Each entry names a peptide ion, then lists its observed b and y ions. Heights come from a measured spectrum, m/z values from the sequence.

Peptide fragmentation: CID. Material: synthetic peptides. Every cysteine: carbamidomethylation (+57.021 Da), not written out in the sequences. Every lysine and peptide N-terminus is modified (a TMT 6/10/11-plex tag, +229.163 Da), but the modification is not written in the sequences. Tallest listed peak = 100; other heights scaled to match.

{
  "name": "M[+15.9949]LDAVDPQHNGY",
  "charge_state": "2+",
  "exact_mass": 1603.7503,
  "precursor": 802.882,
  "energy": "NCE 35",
  "mass": [1252.619, 1115.560, 1000.448, 890.449, 830.343, 775.422, 715.316, 712.346, 683.835, 676.354, 626.813, 618.263, 605.317, 490.290, 377.206],
  "ab": [1, 15, 10, 100, 7, 12, 81, 21, 30, 2, 15, 1, 15, 14, 1],
  "ann": ["b9", "b8", "y9", "b6", "y7", "b5", "y6", "b11++", "b10++", "b4", "b9++", "y5", "b3", "b2", "b1"]
}

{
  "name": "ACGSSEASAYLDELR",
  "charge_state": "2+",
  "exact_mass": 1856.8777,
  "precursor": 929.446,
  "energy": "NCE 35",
  "mass": [1683.773, 1570.689, 1557.685, 1441.647, 1397.654, 1340.633, 1326.620, 1253.601, 1213.536, 1166.569, 1050.472, 1037.526, 979.435, 966.489, 892.403, 879.457, 821.366, 808.420, 699.331, 692.323, 645.357, 605.291, 532.273, 519.267, 518.259, 461.238, 417.246, 301.207, 288.203],
  "ab": [19, 47, 39, 100, 26, 12, 22, 21, 38, 14, 44, 54, 27, 25, 34, 20, 59, 18, 1, 15, 10, 18, 9, 2, 10, 16, 58, 12, 26],
  "ann": ["b14", "b13", "y14", "b12", "y13", "y12", "b11", "y11", "b10", "y10", "b9", "y9", "b8", "y8", "b7", "y7", "b6", "y6", "y13++", "b5", "y5", "b4", "y4", "y9++", "b3", "b2", "y3", "b1", "y2"]
}

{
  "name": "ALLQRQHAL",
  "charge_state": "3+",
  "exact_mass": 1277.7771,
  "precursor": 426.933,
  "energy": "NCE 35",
  "mass": [752.416, 624.358, 574.349, 538.830, 527.375, 470.301, 414.291, 406.271, 376.712, 340.198, 203.139, 132.102],
  "ab": [1, 2, 30, 100, 3, 14, 4, 4, 1, 1, 7, 2],
  "ann": ["y6", "y5", "b8++", "b7++", "b3", "b6++", "b2", "b5++", "y6++", "y3", "y2", "y1"]
}

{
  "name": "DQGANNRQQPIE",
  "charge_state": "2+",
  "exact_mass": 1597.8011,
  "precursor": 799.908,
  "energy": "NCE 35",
  "mass": [1254.619, 1241.618, 1126.560, 1113.560, 1069.538, 998.501, 985.501, 884.458, 829.400, 770.416, 726.381, 715.357, 669.839, 621.313, 614.314, 601.314, 557.284, 530.277, 493.254, 486.256, 473.256, 358.197, 345.197, 261.145],
  "ab": [58, 37, 29, 12, 10, 15, 14, 12, 13, 10, 100, 17, 66, 80, 2, 14, 16, 12, 15, 3, 12, 14, 51, 1],
  "ann": ["y11", "b9", "y10", "b8", "y9", "y8", "b7", "y7", "b6", "y6", "b11++", "b5", "b10++", "b9++", "y5", "b4", "b8++", "b3", "b7++", "y4", "b2", "y3", "b1", "y2"]
}